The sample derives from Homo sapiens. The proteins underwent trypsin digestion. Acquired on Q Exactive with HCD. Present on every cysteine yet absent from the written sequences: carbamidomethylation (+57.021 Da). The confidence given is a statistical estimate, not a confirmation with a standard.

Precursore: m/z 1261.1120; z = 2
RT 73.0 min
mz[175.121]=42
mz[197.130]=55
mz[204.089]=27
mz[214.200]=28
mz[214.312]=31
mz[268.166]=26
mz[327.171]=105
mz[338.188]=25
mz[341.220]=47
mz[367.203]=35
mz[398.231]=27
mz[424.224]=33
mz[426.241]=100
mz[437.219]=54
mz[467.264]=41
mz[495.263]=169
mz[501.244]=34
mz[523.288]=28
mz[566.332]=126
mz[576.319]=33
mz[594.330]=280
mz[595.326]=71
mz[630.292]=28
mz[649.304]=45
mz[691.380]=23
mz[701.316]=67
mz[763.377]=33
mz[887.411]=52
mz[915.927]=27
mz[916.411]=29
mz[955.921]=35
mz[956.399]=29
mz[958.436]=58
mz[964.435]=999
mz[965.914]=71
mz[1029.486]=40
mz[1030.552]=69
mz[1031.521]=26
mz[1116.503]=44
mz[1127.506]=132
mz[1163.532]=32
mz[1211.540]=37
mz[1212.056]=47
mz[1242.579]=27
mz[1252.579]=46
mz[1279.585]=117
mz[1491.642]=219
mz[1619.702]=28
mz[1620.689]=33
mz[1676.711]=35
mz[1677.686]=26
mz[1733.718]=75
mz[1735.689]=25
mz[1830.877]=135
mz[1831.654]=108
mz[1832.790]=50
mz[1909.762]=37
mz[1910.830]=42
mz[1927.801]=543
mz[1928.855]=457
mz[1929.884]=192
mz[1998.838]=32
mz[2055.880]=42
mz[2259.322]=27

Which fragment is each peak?
175.121 [y1] | 338.188 [y2] | 501.244 [y3] | 630.292 [y4] | 701.316 [y5] | 887.411 [y6] | 958.436 [y7] | 1029.486 [y8] | 1116.503 [y9] | 1279.585 [y10] | 1491.642 [y12] | 1619.702 [y13] | 1676.711 [y14] | 964.435 [y17^2] | 2055.880 [y19] | 1127.506 [y21^2] | 1211.540 [y23^2] | 197.130 [b2] | 268.166 [b3] | 523.288 [b6] | 594.330 [b7] | 691.380 [b8] | 1910.830 [y17-NH3] | 955.921 [y17-NH3^2] | 576.319 [b7-H2O] | 566.332 [a7] | 1252.579 [precursor-NH3^2]

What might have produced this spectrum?
1. VPAPTGAPPGGQPDYSAAWAEYYR - high

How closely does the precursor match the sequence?
The mass error is +15.2 ppm, as the calculated m/z is 1261.0928.

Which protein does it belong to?
Far upstream element-binding protein 1 (FUBP1, Q96AE4), residues 597 to 620.

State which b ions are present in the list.
b2, b3, b6, b7 and b8.

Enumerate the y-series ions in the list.
y1, y2, y3, y4, y5, y6, y7, y8, y9, y10, y12, y13, y14, y17, y19, y21 and y23.